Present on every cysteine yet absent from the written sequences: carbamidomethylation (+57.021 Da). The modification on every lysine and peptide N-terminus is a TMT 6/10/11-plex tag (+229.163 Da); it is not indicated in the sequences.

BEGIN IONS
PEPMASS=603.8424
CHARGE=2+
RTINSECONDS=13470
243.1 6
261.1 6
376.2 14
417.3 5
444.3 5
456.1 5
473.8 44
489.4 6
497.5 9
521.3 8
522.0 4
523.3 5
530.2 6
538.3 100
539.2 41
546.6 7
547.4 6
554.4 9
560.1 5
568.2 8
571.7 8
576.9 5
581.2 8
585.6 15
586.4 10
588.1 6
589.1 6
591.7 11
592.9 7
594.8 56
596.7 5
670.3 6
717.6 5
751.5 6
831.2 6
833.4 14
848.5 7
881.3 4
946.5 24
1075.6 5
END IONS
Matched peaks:
y2	261.1
b2	444.3
b4	670.3
b5	833.4
b6	946.5
b7	1075.6
y2-H2O	243.1
b3-H2O	523.3
precursor-H2O^2+	594.8
Hits:
1) LTPEYLEL, probability 99%
Modified residues: only the fixed ones
Calculated monoisotopic mass: 1205.6746 Da
Error: -3.6 ppm
Matched intensity: 25%
Backbone bonds with an ion: 5 of 7
From protein: Erlin-1 (Erlin1, B1WBY7)
Species: Rattus norvegicus
Precursor neutral mass: 1205.670 Da
Termini: one end was not made by the enzyme

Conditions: Organism: Rattus norvegicus. Conditions of this sample: strain: Han Wistar (RjHan:WI); time: 12 weeks on diet; diet: CDAA and CSAA animals mixed in one TMT plex. Digestion enzyme: trypsin. MS2 spectra: CID, acquired on Orbitrap Fusion Lumos. Fragment m/z values are accurate only to about 0.5.